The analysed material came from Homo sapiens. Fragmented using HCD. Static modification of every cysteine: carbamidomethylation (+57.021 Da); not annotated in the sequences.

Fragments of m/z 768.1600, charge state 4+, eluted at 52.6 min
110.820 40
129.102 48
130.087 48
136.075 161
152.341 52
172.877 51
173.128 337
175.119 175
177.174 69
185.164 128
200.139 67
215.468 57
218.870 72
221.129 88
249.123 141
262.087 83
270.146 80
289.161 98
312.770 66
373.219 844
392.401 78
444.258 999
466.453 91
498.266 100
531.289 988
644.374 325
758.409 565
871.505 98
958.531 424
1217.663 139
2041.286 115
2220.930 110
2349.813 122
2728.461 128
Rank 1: DLHVKPLLEEDTYTGTVSISINLSAPTR (fairly high)
Chemical formula: C135H221N35O46 | Precursor error: +2.6 ppm | Explained intensity: 67% | Source protein: Glutamyl aminopeptidase (ENPEP, Q07075) | Protein positions: 103-130 | Protein's organism: Homo sapiens | Order taken from the database: D1-I19, P26-T27
Assigned peaks:
ion	m/z
imm. Y	136.075
y1	175.119
internal APT	270.146
y3	373.219
y4	444.258
y5	531.289
y6	644.374
y7	758.409
y8	871.505
y9	958.531